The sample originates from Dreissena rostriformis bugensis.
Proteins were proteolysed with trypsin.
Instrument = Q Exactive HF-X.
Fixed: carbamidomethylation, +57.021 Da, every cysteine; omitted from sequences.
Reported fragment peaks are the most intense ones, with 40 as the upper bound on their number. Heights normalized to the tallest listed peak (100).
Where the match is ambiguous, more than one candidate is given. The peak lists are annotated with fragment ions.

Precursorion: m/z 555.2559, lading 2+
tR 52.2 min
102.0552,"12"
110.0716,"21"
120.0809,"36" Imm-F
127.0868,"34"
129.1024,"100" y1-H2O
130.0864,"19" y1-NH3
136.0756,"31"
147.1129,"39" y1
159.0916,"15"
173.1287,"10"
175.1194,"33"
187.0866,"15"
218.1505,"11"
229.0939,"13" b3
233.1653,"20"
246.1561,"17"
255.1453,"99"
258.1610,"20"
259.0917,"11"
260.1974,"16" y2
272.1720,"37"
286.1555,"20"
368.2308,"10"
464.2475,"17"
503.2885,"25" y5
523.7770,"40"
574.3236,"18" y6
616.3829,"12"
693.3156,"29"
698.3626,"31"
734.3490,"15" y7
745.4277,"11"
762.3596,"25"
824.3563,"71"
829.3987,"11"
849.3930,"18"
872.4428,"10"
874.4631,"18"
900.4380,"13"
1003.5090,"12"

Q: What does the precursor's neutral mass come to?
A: (m/z − 1.00728) × 2 = 1108.497 Da.

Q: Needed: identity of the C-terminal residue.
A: The residue is lysine (K).

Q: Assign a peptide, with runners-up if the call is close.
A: GGNFCAGADIK
Match probability: 0.99

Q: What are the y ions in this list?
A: y1, y2, y5, y6 and y7.

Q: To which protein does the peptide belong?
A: Peroxisomal bifunctional enzyme (DPMN_149444, A0A9D4FCQ3, Dreissena polymorpha), residues 53 to 63.

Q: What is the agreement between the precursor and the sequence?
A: Calculated m/z: 555.2558; error: +0.1 ppm.